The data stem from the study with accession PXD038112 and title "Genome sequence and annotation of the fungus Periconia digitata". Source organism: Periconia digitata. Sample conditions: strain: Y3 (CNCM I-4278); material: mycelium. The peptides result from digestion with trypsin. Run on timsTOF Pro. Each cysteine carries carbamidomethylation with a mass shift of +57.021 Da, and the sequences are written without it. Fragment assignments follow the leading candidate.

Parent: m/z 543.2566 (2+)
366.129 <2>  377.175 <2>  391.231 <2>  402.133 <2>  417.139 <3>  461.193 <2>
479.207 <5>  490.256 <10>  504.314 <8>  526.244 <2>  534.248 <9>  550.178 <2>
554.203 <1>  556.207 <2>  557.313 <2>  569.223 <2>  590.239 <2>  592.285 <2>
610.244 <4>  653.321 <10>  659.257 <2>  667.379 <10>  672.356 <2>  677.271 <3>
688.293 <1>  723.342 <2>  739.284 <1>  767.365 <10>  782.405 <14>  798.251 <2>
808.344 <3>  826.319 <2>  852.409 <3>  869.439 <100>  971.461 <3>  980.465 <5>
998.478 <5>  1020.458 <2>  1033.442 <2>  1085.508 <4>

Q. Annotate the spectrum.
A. 366.129: int SDY | 391.231: y3 | 479.207: int SDYL | 504.314: y4 | 534.248: prec-H2O^2 | 667.379: y5 | 677.271: b6-H2O | 782.405: y6 | 826.319: b7 | 852.409: y7-NH3 | 869.439: y7 | 980.465: y8-H2O | 998.478: y8 | 1085.508: prec

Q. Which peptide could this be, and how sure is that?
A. SESDYLMLK, 0.99

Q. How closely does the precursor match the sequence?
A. The calculated m/z comes out at 543.2628, for an error of -11.4 ppm.

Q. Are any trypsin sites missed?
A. No missed sites.

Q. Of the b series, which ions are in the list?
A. b7.